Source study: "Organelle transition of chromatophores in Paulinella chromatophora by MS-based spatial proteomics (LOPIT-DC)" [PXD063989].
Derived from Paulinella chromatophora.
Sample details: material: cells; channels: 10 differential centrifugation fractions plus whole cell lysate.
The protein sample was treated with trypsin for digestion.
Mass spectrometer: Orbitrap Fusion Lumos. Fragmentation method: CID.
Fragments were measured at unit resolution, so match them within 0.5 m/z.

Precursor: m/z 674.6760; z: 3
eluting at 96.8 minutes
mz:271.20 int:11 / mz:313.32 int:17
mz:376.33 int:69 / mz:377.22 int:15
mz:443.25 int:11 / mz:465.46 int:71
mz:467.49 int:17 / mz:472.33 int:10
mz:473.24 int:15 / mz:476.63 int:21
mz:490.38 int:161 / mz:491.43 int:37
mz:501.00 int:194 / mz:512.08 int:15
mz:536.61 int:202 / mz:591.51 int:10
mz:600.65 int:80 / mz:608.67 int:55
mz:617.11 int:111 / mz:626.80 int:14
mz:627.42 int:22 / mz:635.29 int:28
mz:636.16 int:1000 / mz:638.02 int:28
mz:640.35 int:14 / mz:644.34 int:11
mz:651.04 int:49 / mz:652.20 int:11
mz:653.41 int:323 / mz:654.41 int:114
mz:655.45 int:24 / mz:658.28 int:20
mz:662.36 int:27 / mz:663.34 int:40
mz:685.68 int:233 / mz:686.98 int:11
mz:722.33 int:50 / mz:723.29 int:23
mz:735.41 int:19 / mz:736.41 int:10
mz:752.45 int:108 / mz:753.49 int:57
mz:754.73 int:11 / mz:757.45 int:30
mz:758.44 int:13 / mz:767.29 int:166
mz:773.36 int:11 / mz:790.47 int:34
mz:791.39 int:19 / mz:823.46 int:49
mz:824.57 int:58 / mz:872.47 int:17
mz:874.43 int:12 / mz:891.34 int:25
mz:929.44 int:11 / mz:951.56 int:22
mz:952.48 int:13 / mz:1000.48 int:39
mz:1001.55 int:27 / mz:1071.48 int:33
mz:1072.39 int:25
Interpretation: LQSIGYQPDANLWM(+15.99)ITR
Reliability: 50%
Not ruled out: other - 50%
Measured neutral mass: 2021.006 Da
Fragment annotation:
722.33,y5
617.11,y10++
662.36,b6
790.47,b7
651.04,b12++
723.29,y5 iso1
791.39,b7 iso1